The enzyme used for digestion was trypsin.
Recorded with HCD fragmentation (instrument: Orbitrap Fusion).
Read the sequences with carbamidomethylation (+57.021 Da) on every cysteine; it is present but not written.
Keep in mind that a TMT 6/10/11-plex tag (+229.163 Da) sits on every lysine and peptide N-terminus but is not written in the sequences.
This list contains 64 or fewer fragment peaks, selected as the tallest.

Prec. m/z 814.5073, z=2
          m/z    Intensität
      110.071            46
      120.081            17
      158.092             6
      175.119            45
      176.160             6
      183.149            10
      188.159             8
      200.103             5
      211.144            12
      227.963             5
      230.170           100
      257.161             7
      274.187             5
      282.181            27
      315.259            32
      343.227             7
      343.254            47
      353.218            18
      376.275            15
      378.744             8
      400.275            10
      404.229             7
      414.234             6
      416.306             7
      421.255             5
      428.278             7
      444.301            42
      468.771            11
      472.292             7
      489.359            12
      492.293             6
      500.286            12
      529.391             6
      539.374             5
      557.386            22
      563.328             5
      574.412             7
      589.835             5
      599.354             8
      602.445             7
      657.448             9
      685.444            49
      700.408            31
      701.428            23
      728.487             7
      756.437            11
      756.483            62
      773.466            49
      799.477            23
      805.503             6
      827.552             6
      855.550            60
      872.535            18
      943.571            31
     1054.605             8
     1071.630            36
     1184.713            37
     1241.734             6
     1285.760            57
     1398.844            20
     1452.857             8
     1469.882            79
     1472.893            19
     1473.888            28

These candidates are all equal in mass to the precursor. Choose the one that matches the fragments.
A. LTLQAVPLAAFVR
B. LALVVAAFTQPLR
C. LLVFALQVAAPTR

It is A, LTLQAVPLAAFVR.

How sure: near certain, 99%
Annotation: 175.12 [y1], 274.19 [y2], 421.26 [y3], 492.29 [y4], 563.33 [y5], 773.47 [y7], 872.54 [y8], 943.57 [y9], 472.29 [y9^2], 1071.63 [y10], 1184.71 [y11], 1285.76 [y12], 343.25 [b1], 444.30 [b2], 557.39 [b3], 685.44 [b4], 756.48 [b5], 855.55 [b6], 158.09 [y1-17], 257.16 [y2-17], 404.23 [y3-17], 756.44 [y7-17], 1054.61 [y10-17], 539.37 [b3-18], 315.26 [a1], 416.31 [a2], 529.39 [a3], 657.45 [a4], 728.49 [a5], 827.55 [a6], 805.50 [parent-18^2], 183.15 [int. PL-28], 200.10 [int. QA], 211.14 [int. PL], 282.18 [int. PLA], 353.22 [int. PLAA], 414.23 [int. TLQA], 500.29 [int. PLAAF], 599.35 [int. PLAAFV], 120.08 [F immonium], 230.17 [tag ion]